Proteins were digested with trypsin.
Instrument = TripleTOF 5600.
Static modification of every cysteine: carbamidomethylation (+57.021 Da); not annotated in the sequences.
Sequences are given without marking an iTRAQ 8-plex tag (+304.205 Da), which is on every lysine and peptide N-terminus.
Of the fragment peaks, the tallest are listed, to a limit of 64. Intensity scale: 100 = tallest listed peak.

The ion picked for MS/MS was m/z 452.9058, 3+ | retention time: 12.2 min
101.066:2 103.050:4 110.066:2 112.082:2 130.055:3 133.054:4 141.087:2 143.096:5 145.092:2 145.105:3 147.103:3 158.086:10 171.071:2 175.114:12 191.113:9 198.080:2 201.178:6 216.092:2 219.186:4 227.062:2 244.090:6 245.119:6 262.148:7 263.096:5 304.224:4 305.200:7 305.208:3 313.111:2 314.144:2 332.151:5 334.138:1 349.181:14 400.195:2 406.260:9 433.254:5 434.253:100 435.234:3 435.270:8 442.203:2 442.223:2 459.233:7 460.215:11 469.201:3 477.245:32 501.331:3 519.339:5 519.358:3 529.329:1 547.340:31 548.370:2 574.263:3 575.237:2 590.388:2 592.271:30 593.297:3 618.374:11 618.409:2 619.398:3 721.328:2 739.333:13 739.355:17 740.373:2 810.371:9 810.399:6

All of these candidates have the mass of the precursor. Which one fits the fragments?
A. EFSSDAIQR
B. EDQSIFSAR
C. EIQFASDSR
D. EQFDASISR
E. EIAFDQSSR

EIAFDQSSR, option E. Matched b and y ions by option: 1 for A, 1 for B, 4 for C, 2 for D and 9 for E.

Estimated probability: 0.99
Fragment matches: 244.090 is DQ internal, 262.148 is y2, 332.151 is y3-NH3, 334.138 is AFD internal, 349.181 is y3, 406.260 is a1, 434.253 is b1, 459.233 is y4-H2O, 460.215 is y4-NH3, 477.245 is y4, 519.339 is a2, 529.329 is b2-H2O, 547.340 is b2, 574.263 is y5-H2O, 575.237 is y5-NH3, 590.388 is a3, 592.271 is y5, 618.374 is b3, 721.328 is y6-H2O, 739.333 is y6, 810.371 is y7